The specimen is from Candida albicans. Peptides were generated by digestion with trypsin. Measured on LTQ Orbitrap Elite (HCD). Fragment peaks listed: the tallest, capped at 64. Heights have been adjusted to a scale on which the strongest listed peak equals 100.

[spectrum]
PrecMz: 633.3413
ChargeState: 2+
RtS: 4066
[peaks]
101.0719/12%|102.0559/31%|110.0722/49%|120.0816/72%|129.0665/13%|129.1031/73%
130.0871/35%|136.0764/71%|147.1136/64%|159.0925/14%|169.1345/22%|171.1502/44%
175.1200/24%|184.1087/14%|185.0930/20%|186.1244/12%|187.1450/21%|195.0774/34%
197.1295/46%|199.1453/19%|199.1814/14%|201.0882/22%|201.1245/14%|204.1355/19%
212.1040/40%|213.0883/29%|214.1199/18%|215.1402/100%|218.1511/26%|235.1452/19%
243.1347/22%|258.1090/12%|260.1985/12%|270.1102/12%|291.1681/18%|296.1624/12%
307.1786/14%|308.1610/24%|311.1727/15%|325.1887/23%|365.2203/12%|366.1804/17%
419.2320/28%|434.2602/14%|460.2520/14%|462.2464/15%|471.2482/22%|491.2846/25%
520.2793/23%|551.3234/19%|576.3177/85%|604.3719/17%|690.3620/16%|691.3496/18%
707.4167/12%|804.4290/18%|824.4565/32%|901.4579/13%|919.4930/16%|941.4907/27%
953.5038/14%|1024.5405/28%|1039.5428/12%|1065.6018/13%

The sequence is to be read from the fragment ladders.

The precursor has m/z 633.3413 and charge 2+, which gives a neutral mass of 1264.668 Da.

With water plus a proton (19.018) as the starting point, the y ladder from the C-terminus reads:
y1 147.1136: +128.0958 = K
y2 218.1511: +71.0375 = A
y3 365.2203: +147.0692 = F
y5 576.3177: +211.0974 = a gap that fits N + P (order open)
y6 691.3496: +115.0319 = D
y7 804.4290: +113.0794 = L/I
y8 941.4907: +137.0617 = H
What is left from the last y ion to MH+: 324.18 = an unread stretch

b ions in order from the N-terminus, measured from a proton (1.007):
b2 212.1040: +211.0967 = a gap that fits N + P (order open)
b3 325.1887: +113.0847 = L/I
b4 462.2464: +137.0577 = H
b6 690.3620: +228.1156 = a gap that fits D + L/I, or E + V (order open)
b8 901.4579: +211.0959 = a gap that fits N + P (order open)
Interval from the last b ion to the full peptide (MH+ less H2O): 346.21 = an unread stretch

Reading, N- to C-terminus: (211.0967 Da)LHLD(211.0959 Da)FAK (unresolved stretches are given as masses). L stands for leucine or isoleucine, which have the same mass.

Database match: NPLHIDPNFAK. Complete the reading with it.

211.0967 = NP (calculated 211.096)
211.0959 = PN (calculated 211.096)
Peptide mass: 1264.656 Da (calculated).

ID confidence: 99%
Fragment matches: 110.0722 = immonium H; 120.0816 = immonium F; 129.1031 = y1-H2O; 130.0871 = y1-NH3; 147.1136 = y1; 184.1087 = a2; 195.0774 = b2-NH3; 201.1245 = y2-NH3; 212.1040 = b2; 218.1511 = y2; 307.1786 = b3-H2O; 308.1610 = b3-NH3; 325.1887 = b3; 365.2203 = y3; 366.1804 = internal-HID; 462.2464 = b4; 471.2482 = y8 2+; 576.3177 = y5; 690.3620 = b6; 691.3496 = y6; 804.4290 = y7; 901.4579 = b8; 941.4907 = y8
Probably mixed in: EIAEGYLGSTVK (2+), giving 243.1347 = b2; 434.2602 = y4; 491.2846 = y5; 604.3719 = y6; 824.4565 = y8; 953.5038 = y9; 1024.5405 = y10